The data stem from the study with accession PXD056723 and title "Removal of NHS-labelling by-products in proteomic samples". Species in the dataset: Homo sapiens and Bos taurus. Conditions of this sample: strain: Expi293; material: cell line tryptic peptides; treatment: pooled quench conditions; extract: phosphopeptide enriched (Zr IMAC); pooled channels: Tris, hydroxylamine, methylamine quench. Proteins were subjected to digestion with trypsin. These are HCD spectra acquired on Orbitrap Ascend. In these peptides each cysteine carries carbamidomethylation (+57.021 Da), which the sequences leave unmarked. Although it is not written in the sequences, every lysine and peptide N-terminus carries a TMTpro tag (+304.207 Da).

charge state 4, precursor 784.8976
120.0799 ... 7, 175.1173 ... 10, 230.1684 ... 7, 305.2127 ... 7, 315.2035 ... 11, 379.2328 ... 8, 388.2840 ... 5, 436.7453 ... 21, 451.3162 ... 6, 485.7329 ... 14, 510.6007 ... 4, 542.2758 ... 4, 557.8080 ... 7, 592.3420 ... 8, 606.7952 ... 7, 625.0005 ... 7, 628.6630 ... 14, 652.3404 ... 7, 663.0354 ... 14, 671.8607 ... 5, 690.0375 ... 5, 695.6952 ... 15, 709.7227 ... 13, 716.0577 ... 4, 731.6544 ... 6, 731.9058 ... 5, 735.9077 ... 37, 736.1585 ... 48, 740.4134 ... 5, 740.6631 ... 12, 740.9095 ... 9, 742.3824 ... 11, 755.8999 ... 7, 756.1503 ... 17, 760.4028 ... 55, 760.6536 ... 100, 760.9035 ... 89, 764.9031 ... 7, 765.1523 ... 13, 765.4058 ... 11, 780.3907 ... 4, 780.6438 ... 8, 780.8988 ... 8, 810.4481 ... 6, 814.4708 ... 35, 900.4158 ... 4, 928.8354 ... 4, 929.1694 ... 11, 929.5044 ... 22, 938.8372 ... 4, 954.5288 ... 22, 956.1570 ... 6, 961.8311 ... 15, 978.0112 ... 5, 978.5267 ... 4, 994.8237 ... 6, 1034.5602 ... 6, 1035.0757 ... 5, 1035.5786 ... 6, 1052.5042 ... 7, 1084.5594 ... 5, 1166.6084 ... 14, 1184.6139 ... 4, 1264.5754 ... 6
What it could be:
1. RVS[+79.9663]QDLEVEKPDAS[+79.9663]PTSLQLR (99%)
Modified residues: phosphorylation on S3 and phosphorylation on S14
Mass error: -8.0 ppm
Share of listed intensity explained: 56%
Cleavages seen: 7 of 20
From protein: SAM and SH3 domain-containing protein 1 (SASH1, O94885)
Residues: 88-108
Taxon: Homo sapiens
Observed mass: 3135.561 Da
Peak identities:
120.0799 ... 7 ?, 175.1173 ... 10 y1, 230.1684 ... 7 ?, 305.2127 ... 7 tag ion, 315.2035 ... 11 b3-H3PO4++, 379.2328 ... 8 b4-H3PO4++, 388.2840 ... 5 ?, 436.7453 ... 21 b5-H3PO4++, 451.3162 ... 6 ?, 485.7329 ... 14 b5++, 510.6007 ... 4 ?, 542.2758 ... 4 b6++, 557.8080 ... 7 b7-H3PO4++, 592.3420 ... 8 ?, 606.7952 ... 7 b7++, 625.0005 ... 7 b10+++, 628.6630 ... 14 ?, 652.3404 ... 7 ?, 663.0354 ... 14 ?, 671.8607 ... 5 b9-H3PO4++, 690.0375 ... 5 ?, 695.6952 ... 15 b12+++, 709.7227 ... 13 ?, 716.0577 ... 4 ?, 731.6544 ... 6 ?, 731.9058 ... 5 ?, 735.9077 ... 37 ?, 736.1585 ... 48 ?, 740.4134 ... 5 ?, 740.6631 ... 12 ?, 740.9095 ... 9 ?, 742.3824 ... 11 ?, 755.8999 ... 7 ?, 756.1503 ... 17 ?, 760.4028 ... 55 p-H3PO4++++, 760.6536 ... 100 p-H3PO4++++ isotope, 760.9035 ... 89 p-H3PO4++++ 2nd isotope, 764.9031 ... 7 ?, 765.1523 ... 13 ?, 765.4058 ... 11 ?, 780.3907 ... 4 p-H2O++++, 780.6438 ... 8 p-NH3++++, 780.8988 ... 8 p-NH3++++ isotope, 810.4481 ... 6 ?, 814.4708 ... 35 y7, 900.4158 ... 4 ?, 928.8354 ... 4 ?, 929.1694 ... 11 ?, 929.5044 ... 22 ?, 938.8372 ... 4 ?, 954.5288 ... 22 y9-H3PO4, 956.1570 ... 6 ?, 961.8311 ... 15 ?, 978.0112 ... 5 ?, 978.5267 ... 4 y15-H3PO4++, 994.8237 ... 6 ?, 1034.5602 ... 6 ?, 1035.0757 ... 5 y16-H3PO4++, 1035.5786 ... 6 y16-H3PO4++ isotope, 1052.5042 ... 7 y9, 1084.5594 ... 5 ?, 1166.6084 ... 14 y11-H3PO4, 1184.6139 ... 4 ?, 1264.5754 ... 6 y11